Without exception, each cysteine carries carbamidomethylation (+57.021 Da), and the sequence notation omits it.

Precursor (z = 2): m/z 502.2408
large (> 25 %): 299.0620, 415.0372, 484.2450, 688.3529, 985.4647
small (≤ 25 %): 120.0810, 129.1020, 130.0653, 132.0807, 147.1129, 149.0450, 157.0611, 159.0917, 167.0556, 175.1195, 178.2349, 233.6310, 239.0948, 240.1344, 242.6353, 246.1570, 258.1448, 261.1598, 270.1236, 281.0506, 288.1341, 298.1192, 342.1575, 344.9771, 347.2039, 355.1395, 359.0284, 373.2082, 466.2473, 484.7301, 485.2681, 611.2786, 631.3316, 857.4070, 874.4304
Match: EWGFHTAR - 99%
Modified residues: none | Monoisotopic mass: 1002.4672 Da | Precursor mass error: -0.1 ppm | Matched intensity: 41% | Bonds covered: 7 of 7 | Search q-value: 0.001 | Neutral mass: 1002.467 Da | Order taken from the database: none
Fragment assignments: 175.1195 [y1] | 246.1570 [y2] | 347.2039 [y3] | 242.6353 [y4++] | 631.3316 [y5] | 688.3529 [y6] | 874.4304 [y7] | 466.2473 [y4-H2O] | 233.6310 [y4-H2O++] | 857.4070 [y7-NH3] | 298.1192 [b2-H2O] | 355.1395 [b3-H2O] | 288.1341 [a2] | 342.1575 [int GFH] | 120.0810 [imm F] | 159.0917 [imm W]

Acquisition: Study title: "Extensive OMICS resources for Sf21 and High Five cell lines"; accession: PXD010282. Species in the dataset: Spodoptera frugiperda and Trichoplusia ni. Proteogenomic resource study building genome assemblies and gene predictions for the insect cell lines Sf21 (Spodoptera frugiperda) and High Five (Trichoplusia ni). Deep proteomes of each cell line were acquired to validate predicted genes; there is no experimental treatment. Conditions of this sample: strain: High Five; material: cells; extract: tryptic peptides, high pH reversed-phase prefractionated; method: MaxQuant Andromeda peak list, HCD FTMS. The enzyme used for digestion was trypsin. Peaks come from MaxQuant's processed lists, in which most multiply charged fragments are given as 1+.